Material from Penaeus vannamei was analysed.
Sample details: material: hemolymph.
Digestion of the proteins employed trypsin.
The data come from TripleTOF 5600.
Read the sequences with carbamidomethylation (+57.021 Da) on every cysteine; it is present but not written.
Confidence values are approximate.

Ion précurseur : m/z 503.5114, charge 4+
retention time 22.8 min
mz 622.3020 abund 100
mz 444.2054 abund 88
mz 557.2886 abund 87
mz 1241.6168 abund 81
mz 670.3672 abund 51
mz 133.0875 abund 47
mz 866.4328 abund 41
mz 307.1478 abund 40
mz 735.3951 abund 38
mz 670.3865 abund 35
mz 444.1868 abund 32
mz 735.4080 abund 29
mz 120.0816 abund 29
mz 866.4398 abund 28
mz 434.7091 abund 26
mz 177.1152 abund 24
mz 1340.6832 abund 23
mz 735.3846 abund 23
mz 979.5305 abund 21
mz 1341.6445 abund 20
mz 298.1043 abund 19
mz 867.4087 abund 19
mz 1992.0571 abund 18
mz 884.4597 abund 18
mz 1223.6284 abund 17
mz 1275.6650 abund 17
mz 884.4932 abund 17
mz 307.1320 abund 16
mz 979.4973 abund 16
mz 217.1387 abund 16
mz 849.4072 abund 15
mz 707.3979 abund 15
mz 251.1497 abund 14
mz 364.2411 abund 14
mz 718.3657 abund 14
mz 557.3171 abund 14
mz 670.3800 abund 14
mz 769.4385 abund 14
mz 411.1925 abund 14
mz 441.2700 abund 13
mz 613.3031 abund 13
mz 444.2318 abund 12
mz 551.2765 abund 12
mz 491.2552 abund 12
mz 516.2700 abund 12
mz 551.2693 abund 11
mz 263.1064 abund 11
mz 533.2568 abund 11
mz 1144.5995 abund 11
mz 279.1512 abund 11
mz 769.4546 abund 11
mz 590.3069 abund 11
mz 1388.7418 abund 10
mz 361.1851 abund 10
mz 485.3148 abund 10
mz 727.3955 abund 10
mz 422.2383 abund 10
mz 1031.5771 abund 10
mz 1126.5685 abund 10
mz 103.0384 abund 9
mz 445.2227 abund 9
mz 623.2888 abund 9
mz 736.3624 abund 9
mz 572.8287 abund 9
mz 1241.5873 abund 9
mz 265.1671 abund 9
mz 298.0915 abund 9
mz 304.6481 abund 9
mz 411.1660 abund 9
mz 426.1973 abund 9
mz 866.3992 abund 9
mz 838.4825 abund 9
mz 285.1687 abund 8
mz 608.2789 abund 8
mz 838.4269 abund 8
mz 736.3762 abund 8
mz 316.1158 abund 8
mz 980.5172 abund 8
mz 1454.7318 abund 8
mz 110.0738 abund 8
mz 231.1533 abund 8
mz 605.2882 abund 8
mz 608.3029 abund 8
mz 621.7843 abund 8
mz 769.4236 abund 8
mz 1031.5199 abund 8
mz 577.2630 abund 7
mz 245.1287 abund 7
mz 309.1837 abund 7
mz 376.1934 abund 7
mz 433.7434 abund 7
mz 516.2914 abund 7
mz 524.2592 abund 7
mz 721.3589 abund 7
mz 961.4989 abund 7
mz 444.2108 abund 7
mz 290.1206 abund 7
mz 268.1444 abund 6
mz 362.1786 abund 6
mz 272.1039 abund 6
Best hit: QRHEALMLFDVLIHCK via the M+1 peak (prob. 90%)
Modifications: only the fixed ones
Elemental formula: C89H144N26O23S2
Calculated mass: 2009.0339 Da
Share of listed intensity explained: 51%
Bonds covered: 12 of 15
Stretches of unproven order: Q1-R2, H3-E4, C15-K16
Fragment annotation:
y2 307.1478
y3 444.2054
y4 557.2886
y4++ 279.1512
y5 670.3672
y6 769.4385
y7 884.4597
y8 1031.5199
y8++ 516.2700
y9 1144.5995
y10 1275.6650
y11 1388.7418
b2 285.1687
b4 551.2693
b5 622.3020
b6 735.3846
b7 866.4328
b8 979.5305
b9 1126.5685
b9+++ 376.1934
b10 1241.6168
b11 1340.6832
b12++ 727.3955
y2-NH3 290.1206
y7-H2O 866.4398
b2-NH3 268.1444
b4-H2O 533.2568
b5-NH3 605.2882
b6-NH3 718.3657
b7-NH3 849.4072
b8-H2O 961.4989
a6 707.3979
internal-IH 251.1497
internal-DVLI 441.2700
Imm-H 110.0738
Imm-F 120.0816